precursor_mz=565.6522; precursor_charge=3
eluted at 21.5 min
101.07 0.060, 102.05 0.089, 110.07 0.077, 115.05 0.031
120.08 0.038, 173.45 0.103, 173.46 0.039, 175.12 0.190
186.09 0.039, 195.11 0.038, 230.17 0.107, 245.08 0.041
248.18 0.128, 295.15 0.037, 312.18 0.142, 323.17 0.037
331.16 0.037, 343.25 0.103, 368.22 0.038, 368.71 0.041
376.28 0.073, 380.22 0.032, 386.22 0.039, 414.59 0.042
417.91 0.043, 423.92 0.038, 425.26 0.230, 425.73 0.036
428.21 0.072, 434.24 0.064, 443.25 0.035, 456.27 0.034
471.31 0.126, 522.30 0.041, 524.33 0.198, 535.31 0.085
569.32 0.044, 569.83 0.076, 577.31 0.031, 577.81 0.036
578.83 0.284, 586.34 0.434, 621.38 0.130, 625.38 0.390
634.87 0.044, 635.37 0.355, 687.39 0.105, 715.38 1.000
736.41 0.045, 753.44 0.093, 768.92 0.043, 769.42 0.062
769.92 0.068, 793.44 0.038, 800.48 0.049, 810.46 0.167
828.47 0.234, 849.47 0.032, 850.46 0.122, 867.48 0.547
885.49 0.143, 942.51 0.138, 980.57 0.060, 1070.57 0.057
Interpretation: (tmt)-LQDELGGQTVLHR (confidence 99%)
Mass error: +2.0 ppm
Explained intensity: 72%
Protein match: Villin-like protein (VILL, O15195)
Location: 83-95
Observed mass: 1693.935 Da
Peak assignments:
mz,ion
715.38,b4
867.48,y8
586.34,b3
625.38,y5
828.47,b5
425.26,y3
524.33,y4
175.12,y1
810.46,y7
885.49,b6
312.18,y2
942.51,b7
471.31,b2
850.46,y8-NH3
230.17,tag ion
687.39,a4
343.25,b1
753.44,y6
102.05,immonium E
110.07,immonium H
434.24,y8²⁺
980.57,y9
101.07,immonium Q
1070.57,b8
800.48,a5
736.41,y6-NH3
569.32,b3-NH3
368.71,y6-NH3²⁺
245.08,int(DE)
186.09,int(GQ)
793.44,y7-NH3
368.22,y6-H2O²⁺
295.15,y2-NH3
425.73,y8-NH3²⁺
849.47,y8-H2O
115.05,int(GG)

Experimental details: Taxonomy: Homo sapiens. The sample: material: sperm from semen; clinical group: normal. The protease here was trypsin. Spectra from Orbitrap Fusion, fragmentation method HCD.